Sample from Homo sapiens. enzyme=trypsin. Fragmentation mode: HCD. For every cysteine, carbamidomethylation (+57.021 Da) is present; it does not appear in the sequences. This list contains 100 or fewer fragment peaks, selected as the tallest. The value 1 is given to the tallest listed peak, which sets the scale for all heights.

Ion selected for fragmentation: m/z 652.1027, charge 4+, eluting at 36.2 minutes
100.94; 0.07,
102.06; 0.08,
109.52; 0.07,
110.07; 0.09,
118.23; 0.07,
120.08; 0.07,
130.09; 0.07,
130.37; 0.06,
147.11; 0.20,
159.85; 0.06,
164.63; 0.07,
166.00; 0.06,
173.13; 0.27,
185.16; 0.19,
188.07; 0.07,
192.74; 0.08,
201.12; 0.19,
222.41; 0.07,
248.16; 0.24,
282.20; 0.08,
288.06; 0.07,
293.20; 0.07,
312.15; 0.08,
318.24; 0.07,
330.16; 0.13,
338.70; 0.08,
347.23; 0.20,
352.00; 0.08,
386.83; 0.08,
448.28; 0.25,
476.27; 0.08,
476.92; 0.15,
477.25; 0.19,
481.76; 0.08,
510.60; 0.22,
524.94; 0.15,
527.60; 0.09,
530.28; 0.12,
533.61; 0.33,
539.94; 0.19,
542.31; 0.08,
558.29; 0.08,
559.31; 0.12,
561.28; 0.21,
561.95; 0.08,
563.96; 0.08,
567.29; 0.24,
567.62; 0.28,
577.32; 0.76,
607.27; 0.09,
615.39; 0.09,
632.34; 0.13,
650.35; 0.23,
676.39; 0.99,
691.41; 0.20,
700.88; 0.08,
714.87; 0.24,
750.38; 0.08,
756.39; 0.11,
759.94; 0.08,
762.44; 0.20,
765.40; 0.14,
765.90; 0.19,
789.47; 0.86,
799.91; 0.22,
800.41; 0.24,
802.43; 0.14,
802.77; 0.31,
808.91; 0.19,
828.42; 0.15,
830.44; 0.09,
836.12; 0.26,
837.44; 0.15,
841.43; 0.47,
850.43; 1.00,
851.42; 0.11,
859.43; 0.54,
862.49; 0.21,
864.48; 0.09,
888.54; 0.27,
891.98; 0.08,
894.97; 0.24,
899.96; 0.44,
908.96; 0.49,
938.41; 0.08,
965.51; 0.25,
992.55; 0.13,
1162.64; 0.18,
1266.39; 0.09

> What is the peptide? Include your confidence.
- VTGPRLSGGHSLHETSTVLVETVTK (prob. 0.99)

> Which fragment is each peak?
| m/z | ion |
|---|---|
| 102.06 | imm(E) |
| 110.07 | imm(H) |
| 130.09 | y(1)-NH3 |
| 147.11 | y(1) |
| 173.13 | a(2) |
| 201.12 | b(2) |
| 248.16 | y(2) |
| 330.16 | internal VET |
| 338.70 | y(6)++ |
| 347.23 | y(3) |
| 448.28 | y(4) |
| 476.92 | b(14)+++ |
| 477.25 | b(14)+++ 13C |
| 481.76 | b(10)++ |
| 510.60 | b(15)+++ |
| 559.31 | y(5)-H2O |
| 577.32 | y(5) |
| 632.34 | y(18)+++ |
| 650.35 | b(13)++ |
| 676.39 | y(6) |
| 714.87 | b(14)++ |
| 756.39 | b(15)-H2O++ |
| 765.40 | b(15)++ |
| 765.90 | b(15)++ 13C |
| 789.47 | y(7) |
| 799.91 | b(16)-H2O++ |
| 800.41 | b(16)-NH3++ |
| 802.43 | y(23)+++ |
| 802.77 | y(23)+++ 13C |
| 808.91 | b(16)++ |
| 836.12 | y(24)+++ |
| 850.43 | b(17)-H2O++ |
| 859.43 | b(17)++ |
| 888.54 | y(8) |
| 899.96 | b(18)-H2O++ |
| 908.96 | b(18)++ |
| 965.51 | b(19)++ |
| 1162.64 | b(12) |

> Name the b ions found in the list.
b2, b10, b12, b13, b14, b15, b16, b17, b18 and b19.

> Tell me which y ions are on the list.
y1, y2, y3, y4, y5, y6, y7, y8, y18, y23 and y24.

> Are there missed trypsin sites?
Yes; the enzyme missed 1, after R5.

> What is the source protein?
Filamin-C (FLNC, Q14315), residues 2592 to 2616.